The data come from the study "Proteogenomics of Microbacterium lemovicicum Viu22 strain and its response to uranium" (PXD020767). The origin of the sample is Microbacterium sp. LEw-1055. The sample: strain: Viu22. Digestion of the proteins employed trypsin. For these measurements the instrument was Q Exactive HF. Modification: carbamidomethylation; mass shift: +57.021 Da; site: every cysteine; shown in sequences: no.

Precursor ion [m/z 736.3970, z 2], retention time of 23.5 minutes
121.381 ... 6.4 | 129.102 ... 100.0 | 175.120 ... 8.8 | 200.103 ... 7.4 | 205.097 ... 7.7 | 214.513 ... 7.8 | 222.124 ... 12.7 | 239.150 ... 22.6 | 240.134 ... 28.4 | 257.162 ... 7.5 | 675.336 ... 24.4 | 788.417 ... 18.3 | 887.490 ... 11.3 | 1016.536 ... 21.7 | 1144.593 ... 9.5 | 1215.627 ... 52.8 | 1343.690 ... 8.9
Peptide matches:
* KQAQEVIAEQATR (75%)
* KQAQEVLAEQATR (20%)
Precursor neutral mass: 1470.779 Da
Ion assignments (top candidate): 175.120 -> y1, 200.103 -> internal-QA, 239.150 -> b2-H2O, 240.134 -> b2-NH3, 257.162 -> b2, 675.336 -> y6, 788.417 -> y7, 887.490 -> y8, 1016.536 -> y9, 1144.593 -> y10, 1215.627 -> y11, 1343.690 -> y12